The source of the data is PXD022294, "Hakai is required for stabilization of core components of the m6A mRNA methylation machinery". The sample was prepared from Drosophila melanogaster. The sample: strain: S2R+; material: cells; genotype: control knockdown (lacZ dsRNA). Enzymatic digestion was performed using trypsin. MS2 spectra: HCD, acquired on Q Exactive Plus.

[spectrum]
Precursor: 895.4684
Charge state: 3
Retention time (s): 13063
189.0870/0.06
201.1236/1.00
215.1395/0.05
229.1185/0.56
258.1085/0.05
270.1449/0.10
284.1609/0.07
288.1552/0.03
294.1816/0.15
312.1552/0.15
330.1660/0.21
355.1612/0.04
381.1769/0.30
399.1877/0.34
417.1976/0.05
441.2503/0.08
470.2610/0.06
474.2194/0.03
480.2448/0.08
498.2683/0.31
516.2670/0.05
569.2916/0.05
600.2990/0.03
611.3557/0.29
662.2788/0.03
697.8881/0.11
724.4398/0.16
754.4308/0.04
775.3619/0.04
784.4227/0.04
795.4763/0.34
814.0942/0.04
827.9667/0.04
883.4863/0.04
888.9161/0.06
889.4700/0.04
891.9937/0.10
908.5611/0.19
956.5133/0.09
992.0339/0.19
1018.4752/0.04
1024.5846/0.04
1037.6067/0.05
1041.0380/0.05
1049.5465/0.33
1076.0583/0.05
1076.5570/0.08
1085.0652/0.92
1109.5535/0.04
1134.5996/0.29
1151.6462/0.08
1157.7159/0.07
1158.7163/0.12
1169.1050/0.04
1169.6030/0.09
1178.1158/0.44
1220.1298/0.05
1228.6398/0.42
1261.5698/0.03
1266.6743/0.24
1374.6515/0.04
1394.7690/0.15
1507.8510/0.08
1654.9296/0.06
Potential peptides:
  DLTSVADAEQFLKDNEIAIIGFFK [secure]
Modifications: none
Calculated mass: 2683.3745 Da
Precursor mass error: +3.3 ppm
Taxon: Drosophila melanogaster
Measured neutral mass: 2683.383 Da
Ions assigned: y2 +FK (294.1816), y3 +F (441.2503), y4 +G (498.2683), y5 +I (611.3557), y6 +I (724.4398), y7 +A (795.4763), y8 +I (908.5611), y9 +E (1037.6067), y10 +N (1151.6462), y11 +D (1266.6743), y12 +K (1394.7690), y12^2 (697.8881), y13 +L (1507.8510), y13^2 (754.4308), y14 +F (1654.9296), y14^2 (827.9667), y15^2 +Q (891.9937), y16^2 +E (956.5133), y17^2 +A (992.0339), y18^2 +D (1049.5465), y19^2 +A (1085.0652), y20^2 +V (1134.5996), y21^2 +S (1178.1158), y22^2 +T (1228.6398), b2 +DL (229.1185), b3 +T (330.1660), b4 +S (417.1976), b5 +V (516.2670), b16^2 (888.9161), y15-NH3^2 (883.4863), y18-NH3^2 (1041.0380), y19-H2O^2 (1076.0583), y19-NH3^2 (1076.5570), y21-H2O^2 (1169.1050), y21-NH3^2 (1169.6030), y22-NH3^2 (1220.1298), b3-H2O (312.1552), b4-H2O (399.1877), b6-H2O (569.2916), a2 (201.1236), p-H2O^3 (889.4700), internal TS (189.0870), internal LT (215.1395), internal EQ (258.1085), internal TSV-H2O (270.1449), internal TSV (288.1552)